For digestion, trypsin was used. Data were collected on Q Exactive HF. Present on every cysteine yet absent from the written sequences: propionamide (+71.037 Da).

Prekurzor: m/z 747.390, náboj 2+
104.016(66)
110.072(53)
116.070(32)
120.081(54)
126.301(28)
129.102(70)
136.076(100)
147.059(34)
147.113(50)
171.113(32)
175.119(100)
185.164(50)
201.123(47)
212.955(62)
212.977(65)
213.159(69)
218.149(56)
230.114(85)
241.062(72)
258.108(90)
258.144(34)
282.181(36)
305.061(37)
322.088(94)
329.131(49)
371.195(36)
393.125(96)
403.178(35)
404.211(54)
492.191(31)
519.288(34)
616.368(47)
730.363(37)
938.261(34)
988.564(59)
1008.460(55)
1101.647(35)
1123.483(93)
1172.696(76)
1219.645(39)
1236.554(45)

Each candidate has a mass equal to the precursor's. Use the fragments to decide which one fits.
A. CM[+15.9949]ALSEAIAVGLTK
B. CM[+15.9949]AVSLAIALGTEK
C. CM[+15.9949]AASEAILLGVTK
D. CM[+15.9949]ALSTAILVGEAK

Answer: D
Matched b and y ions stand at 6 for A, 6 for B, 5 for C and 9 for D.

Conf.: 0.99
Peak labels: 393.125 = b3 | 322.088 = b2 | 258.108 = int(GEA) | 1172.696 = y12 | 129.102 = y1-H2O | 988.564 = y10 | 218.149 = y2 | 404.211 = y4 | 147.113 = y1 | 616.368 = y6 | 201.123 = y2-NH3 | 1101.647 = y11 | 147.059 = a1